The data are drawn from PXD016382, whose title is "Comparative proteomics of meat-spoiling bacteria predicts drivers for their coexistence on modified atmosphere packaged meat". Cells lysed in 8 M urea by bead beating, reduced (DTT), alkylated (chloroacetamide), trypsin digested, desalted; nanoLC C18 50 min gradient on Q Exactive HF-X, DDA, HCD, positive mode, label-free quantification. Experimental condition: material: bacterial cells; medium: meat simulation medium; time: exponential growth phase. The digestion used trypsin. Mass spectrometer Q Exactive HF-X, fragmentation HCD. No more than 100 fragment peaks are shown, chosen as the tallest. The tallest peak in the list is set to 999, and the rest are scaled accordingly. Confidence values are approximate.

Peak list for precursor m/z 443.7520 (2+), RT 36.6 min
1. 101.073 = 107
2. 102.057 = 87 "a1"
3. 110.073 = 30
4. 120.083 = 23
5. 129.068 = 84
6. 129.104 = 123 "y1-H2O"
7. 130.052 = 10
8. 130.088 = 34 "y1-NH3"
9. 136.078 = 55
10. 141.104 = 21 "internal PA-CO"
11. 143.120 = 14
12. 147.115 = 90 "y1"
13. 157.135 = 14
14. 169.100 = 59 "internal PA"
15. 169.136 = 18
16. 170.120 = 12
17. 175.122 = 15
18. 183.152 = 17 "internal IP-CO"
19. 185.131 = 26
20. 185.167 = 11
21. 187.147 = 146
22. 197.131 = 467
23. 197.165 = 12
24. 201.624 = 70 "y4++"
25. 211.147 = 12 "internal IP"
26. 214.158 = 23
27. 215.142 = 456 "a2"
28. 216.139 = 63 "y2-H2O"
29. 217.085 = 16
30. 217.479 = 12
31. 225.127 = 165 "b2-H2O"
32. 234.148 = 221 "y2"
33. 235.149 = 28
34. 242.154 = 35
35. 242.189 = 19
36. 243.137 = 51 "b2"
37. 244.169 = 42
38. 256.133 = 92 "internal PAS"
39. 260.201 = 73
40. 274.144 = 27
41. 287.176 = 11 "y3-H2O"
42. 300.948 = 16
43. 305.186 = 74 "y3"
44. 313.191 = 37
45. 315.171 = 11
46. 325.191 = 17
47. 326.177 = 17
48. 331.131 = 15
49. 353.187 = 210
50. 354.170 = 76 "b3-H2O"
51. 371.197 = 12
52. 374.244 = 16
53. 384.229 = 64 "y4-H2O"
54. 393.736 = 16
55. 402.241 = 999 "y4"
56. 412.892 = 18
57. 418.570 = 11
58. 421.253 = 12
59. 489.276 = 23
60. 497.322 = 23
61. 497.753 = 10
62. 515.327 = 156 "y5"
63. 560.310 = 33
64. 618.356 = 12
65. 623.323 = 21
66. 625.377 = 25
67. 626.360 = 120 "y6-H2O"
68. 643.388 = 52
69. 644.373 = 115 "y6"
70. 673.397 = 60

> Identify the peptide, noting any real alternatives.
{"EIEIPASK": "confident, 99%"}

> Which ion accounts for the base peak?
The identity of the m/z 402.241 peak is y4: the last 4 residues (PASK), charge 1+.

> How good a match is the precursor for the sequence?
m/z (calc) = 443.7477; error = +9.8 ppm.

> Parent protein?
DNA-binding protein HU (KII88_07705, A0AB35G0M5, Leuconostoc gelidum), residues 69 to 76.